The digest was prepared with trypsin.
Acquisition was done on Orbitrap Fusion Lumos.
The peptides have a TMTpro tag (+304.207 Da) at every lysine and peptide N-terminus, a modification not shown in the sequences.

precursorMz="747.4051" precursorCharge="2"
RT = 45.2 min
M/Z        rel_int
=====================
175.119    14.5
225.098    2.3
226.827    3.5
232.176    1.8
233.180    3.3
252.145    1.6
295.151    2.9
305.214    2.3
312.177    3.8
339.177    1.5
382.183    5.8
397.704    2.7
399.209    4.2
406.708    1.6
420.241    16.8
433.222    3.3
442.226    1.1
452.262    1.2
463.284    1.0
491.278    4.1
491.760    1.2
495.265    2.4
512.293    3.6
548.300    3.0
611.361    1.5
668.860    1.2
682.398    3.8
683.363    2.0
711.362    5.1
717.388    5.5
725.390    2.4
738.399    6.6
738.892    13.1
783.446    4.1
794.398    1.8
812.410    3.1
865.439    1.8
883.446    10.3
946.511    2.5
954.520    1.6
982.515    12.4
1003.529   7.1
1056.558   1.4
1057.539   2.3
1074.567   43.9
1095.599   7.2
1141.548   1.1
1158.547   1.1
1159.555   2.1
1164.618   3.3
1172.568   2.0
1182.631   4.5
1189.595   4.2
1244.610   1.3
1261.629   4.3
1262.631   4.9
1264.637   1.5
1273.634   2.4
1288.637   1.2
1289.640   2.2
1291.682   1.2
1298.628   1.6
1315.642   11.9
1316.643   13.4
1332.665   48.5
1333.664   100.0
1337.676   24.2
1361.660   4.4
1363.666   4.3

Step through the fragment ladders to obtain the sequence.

In neutral form, the 2+ precursor at m/z 747.4051 has a mass of 1492.796 Da.

The y-ion series, read from the C-terminus, with a start of 19.018 (water plus a proton):
y1 175.119: +156.101 = R
y2 312.177: +137.058 = H
y3 399.209: +87.032 = S
y4 512.293: +113.084 = L/I
y5 611.361: +99.068 = V
y6 682.398: +71.037 = A
y7 783.446: +101.048 = T
y8 946.511: +163.065 = Y
y9 1003.529: +57.018 = G
y10 1074.567: +71.038 = A
From the end of the y ladder to the whole peptide (MH+): 419.24 = D with the terminal +304.21

b ladder, read from the N-terminal end, beginning with a proton (1.007):
b1 420.241: +419.234 = D with the terminal +304.21
b2 491.278: +71.037 = A
b3 548.300: +57.022 = G
b4 711.362: +163.062 = Y
b5 812.410: +101.048 = T
b6 883.446: +71.036 = A
b7 982.515: +99.069 = V
b8 1095.599: +113.084 = L/I
b9 1182.631: +87.032 = S
Delta mass, final b ion to full peptide (MH+ minus water): 293.16 = a gap that may be H + R (this step gives no order)

The peptide comes out as DAGYTAVISHR, calculated mass 1492.796 Da. Telling L from I takes more than these masses.

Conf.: 0.99
Assignments: 1074.57 [y10] | 420.24 [b1] | 175.12 [y1] | 738.89 [precursor-NH3²⁺] | 982.52 [b7] | 883.45 [b6] | 1095.60 [b8] | 1003.53 [y9] | 738.40 [precursor-H2O²⁺] | 382.18 [y3-NH3] | 711.36 [b4] | 1182.63 [b9] | 399.21 [y3] | 491.28 [b2] | 783.45 [y7] | 312.18 [y2] | 682.40 [y6] | 512.29 [y4] | 1164.62 [b9-H2O] | 812.41 [b5] | 548.30 [b3] | 295.15 [y2-NH3] | 946.51 [y8] | 495.27 [y4-NH3] | 1057.54 [y10-NH3] | 225.10 [int(SH)] | 305.21 [whole tag] | 683.36 [a4] | 865.44 [b6-H2O] | 794.40 [b5-H2O] | 954.52 [a7] | 611.36 [y5] | 1056.56 [y10-H2O] | 463.28 [a2]